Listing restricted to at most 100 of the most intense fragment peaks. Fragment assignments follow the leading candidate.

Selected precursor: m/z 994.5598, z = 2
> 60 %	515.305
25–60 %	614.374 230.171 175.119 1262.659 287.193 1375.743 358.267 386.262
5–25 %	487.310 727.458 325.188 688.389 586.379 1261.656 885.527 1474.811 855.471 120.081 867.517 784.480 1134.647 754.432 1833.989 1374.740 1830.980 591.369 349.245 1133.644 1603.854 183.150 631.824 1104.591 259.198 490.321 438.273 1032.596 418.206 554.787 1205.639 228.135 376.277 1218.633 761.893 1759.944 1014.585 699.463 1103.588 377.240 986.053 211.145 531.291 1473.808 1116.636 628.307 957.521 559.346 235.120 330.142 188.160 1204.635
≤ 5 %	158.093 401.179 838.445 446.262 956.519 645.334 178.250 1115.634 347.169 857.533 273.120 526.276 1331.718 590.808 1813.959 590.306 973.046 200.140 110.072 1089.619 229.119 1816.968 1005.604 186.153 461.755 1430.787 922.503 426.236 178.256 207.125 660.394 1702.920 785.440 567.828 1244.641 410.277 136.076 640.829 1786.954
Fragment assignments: y1 +R 175.119 | y3 +GD 347.169 | y4 +A 418.206 | y5 +L 531.291 | y6 +N 645.334 | y8 +PI 855.471 | y9 +T 956.519 | y10 +F 1103.588 | y11 +T 1204.635 | y12 +G 1261.656 | y13 +I 1374.740 | y14 +V 1473.808 | b1 +[+229.1629]-G 287.193 | b2 +V 386.262 | b3 +E 515.305 | b4 +V 614.374 | b5 +I 727.458 | b6 +G 784.480 | b7 +T 885.527 | b8 +F 1032.596 | b9 +T 1133.644 | y1-NH3 158.093 | y2-NH3 273.120 | y3-NH3 330.142 | y4-NH3 401.179 | y6-NH3 628.307 | y8-NH3 838.445 | y12-NH3 1244.641 | b7-H2O 867.517 | b8-H2O 1014.585 | b9-H2O 1115.634 | a1 259.198 | a2 358.267 | a3 487.310 | a4 586.379 | a5 699.463 | a7 857.533 | precursor-NH3^2+ 986.053 | internal-PI-CO 183.150 | internal-IN-CO 200.140 | internal-PI 211.145 | internal-IN 228.135 | internal-VE 229.119 | internal-PIN 325.188 | internal-TPIN 426.236 | internal-PINL 438.273 | F immonium 120.081 | whole tag 230.171 | y9 isotope 957.521 | b9-H2O isotope 1116.636 | b9 isotope 1134.647
Best candidate: [+229.1629]-GVEVIGTFTPINLAGDR - 0.99
Precursor mass error: +5.5 ppm | Intensity explained: 67% | Cleavages seen: 14 of 16 | From protein: Methyl-accepting chemotaxis sensory transducer (Dhaf_3136, B8G098) | Position in protein: 260-276 | Order not shown by the fragments: P10-I11, G15-D16

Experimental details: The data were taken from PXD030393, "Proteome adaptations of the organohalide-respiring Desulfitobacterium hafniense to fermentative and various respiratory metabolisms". This one is from Desulfitobacterium hafniense DCB-2. Recorded for this sample: strain: DCB-2; material: cells; extract: OFF-Gel peptide fraction; fraction: 01. Enzyme: trypsin. Instrument: Orbitrap Fusion Lumos, HCD.